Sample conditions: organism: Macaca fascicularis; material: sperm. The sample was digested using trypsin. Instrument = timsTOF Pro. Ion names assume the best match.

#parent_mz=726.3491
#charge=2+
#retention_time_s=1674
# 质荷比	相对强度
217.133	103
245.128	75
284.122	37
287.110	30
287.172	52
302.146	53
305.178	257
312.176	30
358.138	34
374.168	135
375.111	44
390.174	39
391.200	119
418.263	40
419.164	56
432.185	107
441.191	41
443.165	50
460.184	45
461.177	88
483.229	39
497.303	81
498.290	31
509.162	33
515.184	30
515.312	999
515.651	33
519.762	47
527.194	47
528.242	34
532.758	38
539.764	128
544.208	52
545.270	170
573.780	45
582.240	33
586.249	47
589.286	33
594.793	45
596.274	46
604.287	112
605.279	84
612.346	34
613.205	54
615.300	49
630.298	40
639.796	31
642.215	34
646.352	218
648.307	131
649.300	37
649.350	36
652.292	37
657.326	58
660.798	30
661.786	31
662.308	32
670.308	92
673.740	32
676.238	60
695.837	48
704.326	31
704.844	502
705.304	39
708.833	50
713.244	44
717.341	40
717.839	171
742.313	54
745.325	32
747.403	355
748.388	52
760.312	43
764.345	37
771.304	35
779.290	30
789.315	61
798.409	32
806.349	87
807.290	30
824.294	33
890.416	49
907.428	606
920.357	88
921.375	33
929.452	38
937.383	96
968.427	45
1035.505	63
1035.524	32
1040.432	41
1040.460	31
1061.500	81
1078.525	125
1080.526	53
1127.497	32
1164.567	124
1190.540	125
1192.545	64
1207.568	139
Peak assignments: 305.18 y3, 418.26 y4, 515.31 y5, 646.35 y6, 747.40 y7, 907.43 y8, 1078.53 y9, 539.76 y9 2+, 1207.57 y10, 604.29 y10 2+, 245.13 b2, 374.17 b3, 545.27 b4, 705.30 b5, 806.35 b6, 937.38 b7, 287.17 y3-H2O, 497.30 y5-H2O, 498.29 y5-NH3, 1061.50 y9-NH3, 1190.54 y10-NH3, 660.80 y11-H2O 2+, 528.24 b4-NH3, 789.32 b6-NH3, 920.36 b7-NH3, 460.18 b7-H2O 2+, 217.13 a2, 717.34 precursor-H2O 2+, 717.84 precursor-NH3 2+, 432.19 internal MEK(carb), 443.17 internal EK(carb)C(cam)-H2O, 461.18 internal EK(carb)C(cam)
Plausible peptides:
- IMEK(carb)C(cam)TMPLTGK (strong)
Modifications: carbamylation on K4 and carbamidomethylation on C5
Chemical formula: C60H106N16O19S3
Calculated mass: 1450.6982 Da
Matched intensity: 57%
Cleavages seen: 8 of 11
Observed mass: 1450.684 Da
Order not fixed by the main ion series: I1-M2, T10-K12